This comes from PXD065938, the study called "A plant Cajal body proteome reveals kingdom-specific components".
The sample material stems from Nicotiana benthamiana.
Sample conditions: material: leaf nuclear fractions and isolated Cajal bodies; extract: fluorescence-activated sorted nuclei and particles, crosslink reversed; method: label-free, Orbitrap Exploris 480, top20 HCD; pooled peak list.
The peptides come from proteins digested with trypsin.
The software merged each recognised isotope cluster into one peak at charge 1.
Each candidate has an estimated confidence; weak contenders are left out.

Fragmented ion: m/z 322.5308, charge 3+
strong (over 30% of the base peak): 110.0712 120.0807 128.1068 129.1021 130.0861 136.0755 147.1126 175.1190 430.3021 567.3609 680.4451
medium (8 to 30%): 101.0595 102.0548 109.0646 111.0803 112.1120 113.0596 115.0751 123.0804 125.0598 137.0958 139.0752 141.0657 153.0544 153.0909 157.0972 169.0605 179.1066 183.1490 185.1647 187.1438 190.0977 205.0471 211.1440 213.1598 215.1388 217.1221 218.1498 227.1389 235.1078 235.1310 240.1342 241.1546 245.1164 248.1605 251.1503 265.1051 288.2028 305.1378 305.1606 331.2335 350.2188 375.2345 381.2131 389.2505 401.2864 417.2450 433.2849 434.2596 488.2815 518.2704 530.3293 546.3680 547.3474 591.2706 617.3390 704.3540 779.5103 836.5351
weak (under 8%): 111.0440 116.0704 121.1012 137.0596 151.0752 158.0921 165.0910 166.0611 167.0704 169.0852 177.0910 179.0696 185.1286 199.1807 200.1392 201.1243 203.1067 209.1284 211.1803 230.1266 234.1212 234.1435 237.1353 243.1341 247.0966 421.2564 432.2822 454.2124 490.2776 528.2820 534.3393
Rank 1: EGVLHVLAK [confident]
Modifications: none
Calculated mass: 964.5706 Da
Error: +0.0 ppm
Neutral mass: 964.571 Da
Order taken from the database: none
Peak identities:
147.11: y1+
218.15: y2+
331.23: y3+
430.30: y4+
567.36: y5+
680.45: y6+
779.51: y7+
836.54: y8+
129.10: y1-H2O+
130.09: y1-NH3+
200.14: y2-H2O+
201.12: y2-NH3+
169.06: b2-H2O+
381.21: b4-H2O+
518.27: b5-H2O+
617.34: b6-H2O+
102.05: a1+
350.22: VLH internal
421.26: HVLA internal
110.07: immonium H